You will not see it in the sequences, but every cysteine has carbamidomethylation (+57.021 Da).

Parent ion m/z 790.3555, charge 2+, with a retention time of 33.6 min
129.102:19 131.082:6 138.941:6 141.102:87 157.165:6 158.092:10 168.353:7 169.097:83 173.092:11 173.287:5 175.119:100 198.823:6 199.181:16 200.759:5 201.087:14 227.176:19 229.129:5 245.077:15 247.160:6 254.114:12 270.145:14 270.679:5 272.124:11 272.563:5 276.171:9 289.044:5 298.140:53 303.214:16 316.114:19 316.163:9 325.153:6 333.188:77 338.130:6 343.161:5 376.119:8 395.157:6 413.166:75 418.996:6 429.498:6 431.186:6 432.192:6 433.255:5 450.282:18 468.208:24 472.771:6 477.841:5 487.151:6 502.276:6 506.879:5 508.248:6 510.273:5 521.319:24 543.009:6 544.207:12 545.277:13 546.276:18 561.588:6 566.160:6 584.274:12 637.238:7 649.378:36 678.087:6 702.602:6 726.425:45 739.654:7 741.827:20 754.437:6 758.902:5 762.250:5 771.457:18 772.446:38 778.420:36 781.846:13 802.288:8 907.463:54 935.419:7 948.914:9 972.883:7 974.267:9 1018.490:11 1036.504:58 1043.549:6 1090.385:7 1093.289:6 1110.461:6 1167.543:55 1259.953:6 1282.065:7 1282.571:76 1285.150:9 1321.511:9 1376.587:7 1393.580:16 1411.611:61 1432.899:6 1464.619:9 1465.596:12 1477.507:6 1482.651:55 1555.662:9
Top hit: PAEDMEEEQAFKR (confident)
Mods: none
Elemental formula: C66H102N18O25S
Theoretical neutral mass: 1578.6984 Da
Matched intensity: 61%
Bond coverage: 12 of 12
Taxon: Homo sapiens
Residues whose order the peaks leave open: none
Ion assignments: [(175.119, "y1 +R"), (303.214, "y2 +K"), (450.282, "y3 +F"), (521.319, "y4 +A"), (649.378, "y5 +Q"), (778.420, "y6 +E"), (907.463, "y7 +E"), (1036.504, "y8 +E"), (1167.543, "y9 +M"), (584.274, "y9²⁺"), (1282.571, "y10 +D"), (1411.611, "y11 +E"), (1482.651, "y12 +A"), (741.827, "y12²⁺"), (169.097, "b2 +PA"), (298.140, "b3 +E"), (413.166, "b4 +D"), (544.207, "b5 +M"), (802.288, "b7 +EE"), (158.092, "y1-NH3"), (433.255, "y3-NH3"), (1018.490, "y8-H2O"), (395.157, "b4-H2O"), (141.102, "a2"), (270.145, "a3"), (781.846, "precursor-NH3²⁺"), (173.092, "internal AE-CO"), (201.087, "internal AE"), (245.077, "internal ED"), (276.171, "internal FK"), (316.114, "internal AED"), (376.119, "internal EDM")]

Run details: Organism(s): Homo sapiens. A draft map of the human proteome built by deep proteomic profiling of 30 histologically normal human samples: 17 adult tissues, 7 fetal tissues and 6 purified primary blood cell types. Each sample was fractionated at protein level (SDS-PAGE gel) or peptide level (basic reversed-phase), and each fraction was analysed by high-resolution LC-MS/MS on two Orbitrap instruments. Experimental condition: clinical group: histologically normal; time: adult; material: retina; extract: basic reversed-phase peptide fractionation; method: basic reversed-phase fractionation, LTQ Orbitrap Elite; fraction: 12. The proteins had been digested by trypsin. Method used for fragmentation: HCD.